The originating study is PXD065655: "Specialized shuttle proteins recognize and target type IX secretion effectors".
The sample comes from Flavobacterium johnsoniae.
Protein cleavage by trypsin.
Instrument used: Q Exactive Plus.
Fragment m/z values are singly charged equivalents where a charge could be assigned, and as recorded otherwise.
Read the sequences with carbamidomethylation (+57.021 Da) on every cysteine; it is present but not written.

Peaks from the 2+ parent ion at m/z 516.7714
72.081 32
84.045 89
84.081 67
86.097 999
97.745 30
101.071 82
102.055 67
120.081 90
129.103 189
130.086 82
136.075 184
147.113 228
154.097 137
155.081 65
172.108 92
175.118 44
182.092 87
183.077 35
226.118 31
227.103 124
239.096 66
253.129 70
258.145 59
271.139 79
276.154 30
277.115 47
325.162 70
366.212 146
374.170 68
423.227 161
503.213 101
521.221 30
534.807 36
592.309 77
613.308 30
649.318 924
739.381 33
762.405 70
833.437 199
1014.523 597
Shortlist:
* QAALPEFEK (near certain, 99%)
PTMs: none | Precursor error: -0.5 ppm | Share of listed intensity explained: 77% | Bonds covered: 6 of 8 | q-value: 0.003 | Protein: Thioredoxin peroxidase (SAMN05444388_106147, A0A1M5Q1A2) | Termini: one end was not made by the enzyme
What each peak is: 84.045 Imm-E-H2O | 84.081 Imm-K-NH3 | 86.097 Imm-L/I | 101.071 a1 | 102.055 Imm-E | 120.081 Imm-F | 129.103 y1-H2O | 130.086 y1-NH3 | 147.113 y1 | 172.108 a2 | 182.092 b2-H2O | 183.077 b2-NH3 | 227.103 int PE | 253.129 b3-H2O | 258.145 y2-H2O | 271.139 b3 | 276.154 y2 | 277.115 int EF | 325.162 y5++ | 366.212 b4-H2O | 374.170 int PEF | 423.227 y3 | 503.213 int PEFE | 592.309 b6-H2O | 649.318 y5 | 739.381 b7-H2O | 762.405 y6 | 833.437 y7